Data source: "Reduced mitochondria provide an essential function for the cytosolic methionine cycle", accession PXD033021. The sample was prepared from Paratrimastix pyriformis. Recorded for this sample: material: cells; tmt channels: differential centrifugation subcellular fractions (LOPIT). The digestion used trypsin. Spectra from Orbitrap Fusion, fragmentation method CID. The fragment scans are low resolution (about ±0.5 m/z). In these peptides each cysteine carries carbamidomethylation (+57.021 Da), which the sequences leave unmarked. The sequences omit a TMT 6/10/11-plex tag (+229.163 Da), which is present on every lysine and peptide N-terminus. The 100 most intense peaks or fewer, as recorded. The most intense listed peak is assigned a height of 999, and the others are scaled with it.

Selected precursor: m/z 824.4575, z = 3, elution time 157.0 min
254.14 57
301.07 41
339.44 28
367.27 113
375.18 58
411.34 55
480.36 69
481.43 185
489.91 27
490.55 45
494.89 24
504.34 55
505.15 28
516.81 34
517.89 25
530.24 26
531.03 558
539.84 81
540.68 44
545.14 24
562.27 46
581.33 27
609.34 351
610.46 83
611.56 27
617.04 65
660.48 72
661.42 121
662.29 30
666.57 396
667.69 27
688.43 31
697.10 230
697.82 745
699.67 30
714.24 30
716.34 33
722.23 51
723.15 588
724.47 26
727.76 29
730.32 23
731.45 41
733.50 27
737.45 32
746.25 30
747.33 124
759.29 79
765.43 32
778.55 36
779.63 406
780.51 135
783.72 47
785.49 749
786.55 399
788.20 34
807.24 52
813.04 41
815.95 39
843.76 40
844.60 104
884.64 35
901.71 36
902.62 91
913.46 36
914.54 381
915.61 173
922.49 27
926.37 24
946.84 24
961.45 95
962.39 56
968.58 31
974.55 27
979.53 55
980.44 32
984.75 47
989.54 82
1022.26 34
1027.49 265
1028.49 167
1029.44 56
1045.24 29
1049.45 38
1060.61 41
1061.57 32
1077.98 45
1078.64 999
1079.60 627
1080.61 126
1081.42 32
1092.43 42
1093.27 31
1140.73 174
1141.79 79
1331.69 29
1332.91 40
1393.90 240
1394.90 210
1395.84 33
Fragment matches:
| m/z | ion |
|---|---|
| 1078.64 | b8+ |
| 785.49 | y7+ |
| 697.82 | y13++ |
| 1079.60 | b8+ iso1 |
| 723.15 | b12++ |
| 779.63 | b13++ |
| 786.55 | y7+ iso1 |
| 666.57 | b11++ |
| 914.54 | y8+ |
| 1027.49 | y9+ |
| 1393.90 | y13+ |
| 1394.90 | y13+ iso1 |
| 1140.73 | y10+ |
| 915.61 | y8+ iso1 |
| 1028.49 | y9+ iso1 |
| 747.33 | y14++ |
| 661.42 | b4+ |
| 961.45 | b7-H2O+ |
| 539.84 | b8++ |
| 1141.79 | y10+ iso1 |
| 375.18 | y3+ |
| 962.39 | b7-H2O+ iso1 |
| 504.34 | y4+ |
| 979.53 | b7+ |
| 1060.61 | b8-H2O+ |
| 980.44 | b7+ iso1 |
| 688.43 | y6+ |
| 662.29 | b4+ iso1 |
| 1331.69 | b11+ |
Putative IDs: {"QGFVCGTVPGVLLEPALESLR": "almost certain, 99%"}
Mass error: +2.0 ppm
Intensity explained: 63%
Protein's organism: Paratrimastix pyriformis
Precursor neutral mass: 2470.351 Da
Order not fixed by the main ion series: Q1-V4, C5-T7, P9-V11, A16-L17, S19-R21